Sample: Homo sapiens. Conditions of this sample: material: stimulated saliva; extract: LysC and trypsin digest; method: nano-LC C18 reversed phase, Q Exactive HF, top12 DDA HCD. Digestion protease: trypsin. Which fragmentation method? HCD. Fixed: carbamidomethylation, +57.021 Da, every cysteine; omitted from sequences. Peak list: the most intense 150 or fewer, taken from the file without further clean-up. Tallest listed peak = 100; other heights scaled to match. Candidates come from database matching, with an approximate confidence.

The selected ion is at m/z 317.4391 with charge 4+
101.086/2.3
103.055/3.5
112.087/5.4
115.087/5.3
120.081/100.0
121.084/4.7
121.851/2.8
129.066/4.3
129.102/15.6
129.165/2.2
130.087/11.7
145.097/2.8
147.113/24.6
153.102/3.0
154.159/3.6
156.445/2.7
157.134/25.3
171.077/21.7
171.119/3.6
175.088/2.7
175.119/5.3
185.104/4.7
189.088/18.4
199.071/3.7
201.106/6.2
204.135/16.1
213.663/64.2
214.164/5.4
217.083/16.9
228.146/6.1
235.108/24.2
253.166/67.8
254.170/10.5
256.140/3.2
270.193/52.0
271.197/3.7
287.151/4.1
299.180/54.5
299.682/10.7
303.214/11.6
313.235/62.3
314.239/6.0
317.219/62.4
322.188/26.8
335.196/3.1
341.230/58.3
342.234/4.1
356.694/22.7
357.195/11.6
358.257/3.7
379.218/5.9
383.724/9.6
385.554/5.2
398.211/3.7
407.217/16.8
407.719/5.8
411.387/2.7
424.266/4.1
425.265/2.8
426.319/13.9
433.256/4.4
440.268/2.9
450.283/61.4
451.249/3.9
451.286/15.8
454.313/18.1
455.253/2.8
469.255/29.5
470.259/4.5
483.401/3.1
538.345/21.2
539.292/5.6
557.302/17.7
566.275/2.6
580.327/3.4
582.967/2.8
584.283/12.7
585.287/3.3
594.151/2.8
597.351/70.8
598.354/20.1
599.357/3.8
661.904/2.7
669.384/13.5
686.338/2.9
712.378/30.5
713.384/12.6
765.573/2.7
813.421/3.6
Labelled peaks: 147.113 -> y1 +K, 303.214 -> y2 +R, 450.283 -> y3 +F, 597.351 -> y4 +F, 299.180 -> y4++, 712.378 -> y5 +D, 356.694 -> y5++, 813.421 -> y6 +T, 407.217 -> y6++, 270.193 -> b2 +LR, 341.230 -> b3 +A, 171.119 -> b3++, 454.313 -> b4 +L, 129.102 -> y1-H2O, 130.087 -> y1-NH3, 433.256 -> y3-NH3, 580.327 -> y4-NH3, 398.211 -> y6-H2O++, 253.166 -> b2-NH3, 313.235 -> a3, 426.319 -> a4, 189.088 -> int(TD-CO), 199.071 -> int(TD-H2O), 217.083 -> int(TD), 228.146 -> int(RA), 451.249 -> int(FFR), 566.275 -> int(DFFR), 112.087 -> immonium R-NH3, 120.081 -> immonium F, 121.084 -> immonium F isotope, 254.170 -> b2-NH3 isotope, 271.197 -> b2 isotope, 299.682 -> y4++ isotope, 314.239 -> a3 isotope, 342.234 -> b3 isotope, 357.195 -> y5++ isotope, 407.719 -> y6++ isotope, 451.286 -> y3 isotope, 598.354 -> y4 isotope, 599.357 -> y4 2nd isotope, 713.384 -> y5 isotope
Suggested sequence: LRALTDFFRK
Conf.: very high
Modifications: none | Molecular formula: C59H95N17O14 | Monoisotopic mass: 1265.7244 Da | Bond coverage: 8 of 9 | From protein: Grancalcin (GCA, P28676) | Position in protein: 185-194 | Precursor neutral mass: 1265.727 Da